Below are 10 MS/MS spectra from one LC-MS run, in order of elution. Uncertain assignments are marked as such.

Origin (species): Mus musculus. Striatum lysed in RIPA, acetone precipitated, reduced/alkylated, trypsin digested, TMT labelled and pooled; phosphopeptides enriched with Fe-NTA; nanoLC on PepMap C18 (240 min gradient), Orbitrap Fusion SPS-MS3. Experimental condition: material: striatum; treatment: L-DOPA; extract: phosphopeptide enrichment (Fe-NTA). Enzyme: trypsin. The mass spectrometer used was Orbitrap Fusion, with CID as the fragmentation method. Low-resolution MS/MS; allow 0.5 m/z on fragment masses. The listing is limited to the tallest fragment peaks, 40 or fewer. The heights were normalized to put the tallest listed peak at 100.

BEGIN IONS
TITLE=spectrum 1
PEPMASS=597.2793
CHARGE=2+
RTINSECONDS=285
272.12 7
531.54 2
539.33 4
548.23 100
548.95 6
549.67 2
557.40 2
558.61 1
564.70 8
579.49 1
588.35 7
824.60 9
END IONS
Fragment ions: 272.12 y(2)+ | 548.23 p-H3PO4++ | 588.35 p-H2O++ | 824.60 b(6)-H3PO4+
Likeliest peptide: [TMT6plex]-ETHSAS[Phospho]PR
P(correct): 40%
Runners-up: [TMT6plex]-ET[Phospho]HSASPR (prob. 10%); [TMT6plex]-ETHS[Phospho]ASPR (prob. 5%)
Neutral mass: 1192.544 Da

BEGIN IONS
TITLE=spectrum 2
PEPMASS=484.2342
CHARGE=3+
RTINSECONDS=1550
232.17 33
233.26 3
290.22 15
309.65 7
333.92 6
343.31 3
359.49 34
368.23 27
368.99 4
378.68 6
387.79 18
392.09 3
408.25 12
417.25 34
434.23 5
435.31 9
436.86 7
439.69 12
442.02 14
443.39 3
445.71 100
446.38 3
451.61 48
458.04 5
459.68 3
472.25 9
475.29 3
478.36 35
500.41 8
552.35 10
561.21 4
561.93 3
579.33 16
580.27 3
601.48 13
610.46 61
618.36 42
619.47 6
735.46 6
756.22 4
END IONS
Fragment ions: 232.17 y(2)+ | 290.22 b(3)++ | 309.65 y(6)++ | 343.31 b(1)+ | 368.23 b(5)-H3PO4++ | 387.79 y(8)-H3PO4++ | 408.25 b(5)-H2O++ | 417.25 b(5)++ | 434.23 y(4)+ | 436.86 y(8)++ | 451.61 p-H3PO4+++ | 478.36 p-H2O+++ | 500.41 b(7)-H2O++ | 579.33 b(3)+ | 580.27 b(3)+ M+1 | 601.48 b(9)-H2O++ | 610.46 b(9)++ | 618.36 y(6)+ | 619.47 y(6)+ M+1 | 735.46 b(5)-H3PO4+
Likeliest peptide: [TMT6plex]-IVHSS[Phospho]PSSDGR
P(correct): 95%
Modified residues: a TMT 6/10/11-plex tag on the N-terminus and phosphorylation on S5
Theoretical neutral mass: 1449.6816 Da
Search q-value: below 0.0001
Protein match: Oxysterol-binding protein 2 (Osbp2, Q5QNQ6)
Neutral mass: 1449.681 Da

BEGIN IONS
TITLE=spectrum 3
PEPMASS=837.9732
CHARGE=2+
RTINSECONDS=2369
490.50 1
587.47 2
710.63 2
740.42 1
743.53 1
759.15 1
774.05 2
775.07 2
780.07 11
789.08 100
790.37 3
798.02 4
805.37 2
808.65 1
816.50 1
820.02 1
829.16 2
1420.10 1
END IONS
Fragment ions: 587.47 b(1)+ | 743.53 b(3)-H2O+ | 789.08 p-H3PO4++ | 816.50 y(7)-H3PO4+
Likeliest peptide: [TMT6plex]-K[TMT6plex]SSSS[Phospho]AVGGK[TMT6plex]
P(correct): 30%
Runners-up: [TMT6plex]-K[TMT6plex]SSS[Phospho]SAVGGK[TMT6plex] (prob. 25%); [TMT6plex]-K[TMT6plex]SS[Phospho]SSAVGGK[TMT6plex] (prob. 20%); [TMT6plex]-K[TMT6plex]S[Phospho]SSSAVGGK[TMT6plex] (prob. 10%)
Protein match: MAP/microtubule affinity-regulating kinase 3 (Mark3, Q03141)
Neutral mass: 1673.932 Da

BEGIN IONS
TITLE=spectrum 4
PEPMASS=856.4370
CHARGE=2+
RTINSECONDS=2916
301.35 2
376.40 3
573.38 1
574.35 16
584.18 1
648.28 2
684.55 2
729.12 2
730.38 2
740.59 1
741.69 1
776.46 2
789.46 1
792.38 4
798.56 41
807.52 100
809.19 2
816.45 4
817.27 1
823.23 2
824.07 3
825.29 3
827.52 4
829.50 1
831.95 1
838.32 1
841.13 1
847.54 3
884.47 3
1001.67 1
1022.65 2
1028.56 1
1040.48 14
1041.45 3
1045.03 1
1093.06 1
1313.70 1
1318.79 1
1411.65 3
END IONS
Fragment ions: 376.40 y(1)+ | 574.35 y(3)+ | 684.55 b(5)+ | 730.38 y(5)-H3PO4+ | 807.52 p-H3PO4++ | 847.54 p-H2O++ | 884.47 b(7)+ | 1001.67 y(8)-H3PO4+ | 1040.48 b(9)-H3PO4+ | 1041.45 b(9)-H3PO4+ M+1 | 1313.70 y(11)-H3PO4+ | 1411.65 y(11)+
Likeliest peptide: [TMT6plex]-APSQAAESS[Phospho]PTK[TMT6plex]
P(correct): 90%
Runners-up: [TMT6plex]-APSQAAES[Phospho]SPTK[TMT6plex] (prob. 5%)
Modified residues: a TMT 6/10/11-plex tag on the N-terminus, phosphorylation on S9 and a TMT 6/10/11-plex tag on K12
Theoretical neutral mass: 1710.8595 Da
Protein match: RalBP1-associated Eps domain-containing protein 2 (Reps2, Q80XA6)
Neutral mass: 1710.859 Da

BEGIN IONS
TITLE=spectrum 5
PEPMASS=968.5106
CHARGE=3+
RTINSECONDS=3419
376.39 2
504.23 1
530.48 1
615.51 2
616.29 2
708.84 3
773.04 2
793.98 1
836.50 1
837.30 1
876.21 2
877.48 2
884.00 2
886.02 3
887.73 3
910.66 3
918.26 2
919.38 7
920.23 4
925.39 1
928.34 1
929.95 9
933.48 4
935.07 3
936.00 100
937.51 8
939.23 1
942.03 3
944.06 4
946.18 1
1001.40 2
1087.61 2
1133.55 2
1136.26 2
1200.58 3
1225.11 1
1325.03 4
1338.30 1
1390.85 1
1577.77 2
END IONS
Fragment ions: 708.84 b(7)-H3PO4++ | 886.02 b(10)++ | 887.73 y(17)-H3PO4++ | 933.48 y(8)+ | 936.00 p-H3PO4+++ | 1001.40 b(14)-H3PO4++ | 1200.58 b(17)++
Likeliest peptide: [TMT6plex]-SK[TMT6plex]K[TMT6plex]ES[Phospho]GEGAEAEGATAEGAK[TMT6plex]
P(correct): 50%
Runners-up: [TMT6plex]-S[Phospho]K[TMT6plex]K[TMT6plex]ESGEGAEAEGATAEGAK[TMT6plex] (prob. 40%)
Protein match: Myristoylated alanine-rich C-kinase substrate (Marcks, P26645)
Neutral mass: 2902.510 Da

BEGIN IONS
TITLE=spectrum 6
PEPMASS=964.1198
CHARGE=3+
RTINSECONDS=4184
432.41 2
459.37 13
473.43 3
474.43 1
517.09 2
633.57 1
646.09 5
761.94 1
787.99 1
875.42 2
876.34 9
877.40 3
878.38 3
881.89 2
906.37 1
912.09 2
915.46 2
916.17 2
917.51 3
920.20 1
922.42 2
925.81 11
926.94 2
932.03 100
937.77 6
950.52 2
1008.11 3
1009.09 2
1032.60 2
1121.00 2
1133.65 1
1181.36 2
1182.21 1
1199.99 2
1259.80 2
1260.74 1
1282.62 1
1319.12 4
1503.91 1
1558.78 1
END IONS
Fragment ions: 459.37 y(4)++ | 473.43 y(2)+ | 474.43 y(2)+ M+1 | 646.09 y(7)++ | 876.34 b(6)+ | 877.40 b(6)+ M+1 | 915.46 b(7)-H2O+ | 917.51 y(4)+ | 1008.11 y(14)++
Likeliest peptide: [TMT6plex]-SDAEEDGVTGS[Phospho]QDEEDSK[TMT6plex]PK[TMT6plex]
P(correct): 70%
Runners-up: [TMT6plex]-SDAEEDGVT[Phospho]GSQDEEDSK[TMT6plex]PK[TMT6plex] (prob. 20%)
Protein match: Calnexin (Canx, P35564)
Neutral mass: 2889.338 Da

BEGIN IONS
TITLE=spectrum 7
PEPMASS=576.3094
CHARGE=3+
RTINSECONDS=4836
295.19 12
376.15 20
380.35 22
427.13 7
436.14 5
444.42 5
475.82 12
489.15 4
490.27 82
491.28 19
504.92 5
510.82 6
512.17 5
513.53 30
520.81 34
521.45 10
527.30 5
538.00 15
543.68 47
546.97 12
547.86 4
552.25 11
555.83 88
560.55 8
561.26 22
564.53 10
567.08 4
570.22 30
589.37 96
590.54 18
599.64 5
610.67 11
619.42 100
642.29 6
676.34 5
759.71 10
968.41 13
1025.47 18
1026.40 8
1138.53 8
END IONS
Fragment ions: 295.19 y(3)++ | 376.15 y(1)+ | 380.35 y(5)++ | 444.42 y(6)++ | 475.82 b(7)-H2O++ | 490.27 y(2)+ | 491.28 y(2)+ M+1 | 513.53 b(8)++ | 520.81 b(9)-H3PO4++ | 543.68 p-H3PO4+++ | 561.26 b(9)-H2O++ or b(9)-NH3++ | 589.37 y(3)+ | 590.54 y(3)+ M+1 | 619.42 b(10)++ | 642.29 b(4)+ | 676.34 b(11)++ | 968.41 b(7)+ | 1025.47 b(8)+ | 1026.40 b(8)+ M+1 | 1138.53 b(9)+
Likeliest peptide: [TMT6plex]-TGSS[Phospho]PTQGIVNK[TMT6plex]
P(correct): 70%
Runners-up: [TMT6plex]-TGS[Phospho]SPTQGIVNK[TMT6plex] (prob. 20%); [TMT6plex]-T[Phospho]GSSPTQGIVNK[TMT6plex] (prob. 10%)
Protein match: C-Jun-amino-terminal kinase-interacting protein 3 (Mapk8ip3, Q9ESN9)
Neutral mass: 1725.906 Da

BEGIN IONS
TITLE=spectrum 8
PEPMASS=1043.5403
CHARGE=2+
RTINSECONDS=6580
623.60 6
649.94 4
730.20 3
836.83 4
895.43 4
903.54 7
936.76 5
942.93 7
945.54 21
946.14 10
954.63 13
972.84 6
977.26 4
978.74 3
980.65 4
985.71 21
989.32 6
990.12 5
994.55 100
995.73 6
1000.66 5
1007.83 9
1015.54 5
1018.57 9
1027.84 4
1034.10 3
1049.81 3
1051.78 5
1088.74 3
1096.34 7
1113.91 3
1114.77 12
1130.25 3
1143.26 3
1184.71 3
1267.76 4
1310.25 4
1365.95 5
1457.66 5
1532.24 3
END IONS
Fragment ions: 623.60 b(4)-H3PO4+ | 903.54 y(6)+ | 994.55 p-H3PO4++ | 1267.76 y(10)-H3PO4+
Likeliest peptide: [TMT6plex]-RAPS[Phospho]PVVS[Phospho]PTELSK[TMT6plex]
P(correct): 85%
Modified residues: a TMT 6/10/11-plex tag on the N-terminus, phosphorylation on S4, phosphorylation on S8 and a TMT 6/10/11-plex tag on K14
Theoretical neutral mass: 2085.0678 Da
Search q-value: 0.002
Protein match: SH3 and multiple ankyrin repeat domains protein 2 (Shank2, Q80Z38)
Neutral mass: 2085.066 Da

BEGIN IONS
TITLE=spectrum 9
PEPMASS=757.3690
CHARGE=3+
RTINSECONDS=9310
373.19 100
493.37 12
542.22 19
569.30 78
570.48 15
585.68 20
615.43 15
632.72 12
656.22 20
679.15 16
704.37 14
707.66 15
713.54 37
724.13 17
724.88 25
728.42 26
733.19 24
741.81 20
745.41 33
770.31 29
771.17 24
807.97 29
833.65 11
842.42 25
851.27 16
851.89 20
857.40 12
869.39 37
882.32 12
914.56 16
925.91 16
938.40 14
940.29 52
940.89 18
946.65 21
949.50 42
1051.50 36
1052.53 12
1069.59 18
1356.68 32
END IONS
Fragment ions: 373.19 y(3)+ | 493.37 y(11)++ | 569.30 y(5)+ | 570.48 y(5)+ M+1 | 656.22 y(6)+ | 679.15 b(10)++ | 707.66 b(11)++ | 713.54 y(7)+ | 724.88 p-H3PO4+++ | 741.81 b(12)-H2O++ | 770.31 y(8)+ | 842.42 b(15)-H2O++ | 857.40 y(9)+ | 869.39 b(5)+ | 914.56 y(10)+ | 938.40 b(6)-H2O+ | 940.29 b(17)-H2O++ | 949.50 b(17)++ | 1051.50 b(7)-H2O+ | 1052.53 b(7)-H2O+ M+1 | 1069.59 b(7)+ | 1356.68 b(10)+
Likeliest peptide: [TMT6plex]-S[Phospho]MEVLSITDAGSGGSPVPTR
P(correct): 90%
Runners-up: [TMT6plex]-SMEVLS[Phospho]ITDAGSGGSPVPTR (prob. 5%)
Modified residues: a TMT 6/10/11-plex tag on the N-terminus and phosphorylation on S1
Theoretical neutral mass: 2269.0864 Da
Protein match: Serine/threonine-protein kinase BRSK1 (Brsk1, Q5RJI5)
Neutral mass: 2269.085 Da

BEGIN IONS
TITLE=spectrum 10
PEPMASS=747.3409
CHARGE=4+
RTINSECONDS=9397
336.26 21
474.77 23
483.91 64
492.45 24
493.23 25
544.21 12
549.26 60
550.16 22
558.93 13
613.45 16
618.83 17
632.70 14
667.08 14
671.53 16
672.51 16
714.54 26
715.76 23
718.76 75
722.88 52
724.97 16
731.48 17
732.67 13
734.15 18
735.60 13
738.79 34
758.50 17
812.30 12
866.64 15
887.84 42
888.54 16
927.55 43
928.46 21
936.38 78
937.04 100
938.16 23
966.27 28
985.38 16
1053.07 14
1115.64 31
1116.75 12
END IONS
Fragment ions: 336.26 y(6)++ | 671.53 y(6)+ | 722.88 p-H3PO4++++ | 758.50 y(7)+ | 887.84 y(15)++ or y(16)-H3PO4++ | 936.38 y(16)++ | 1115.64 b(9)+ | 1116.75 b(9)+ M+1
Likeliest peptide: [TMT6plex]-GPPEGSETMPYIDES[Phospho]PTMSPQLSAR
P(correct): 70%
Runners-up: [TMT6plex]-GPPEGSETMPY[Phospho]IDESPTMSPQLSAR (prob. 10%)
Neutral mass: 2985.334 Da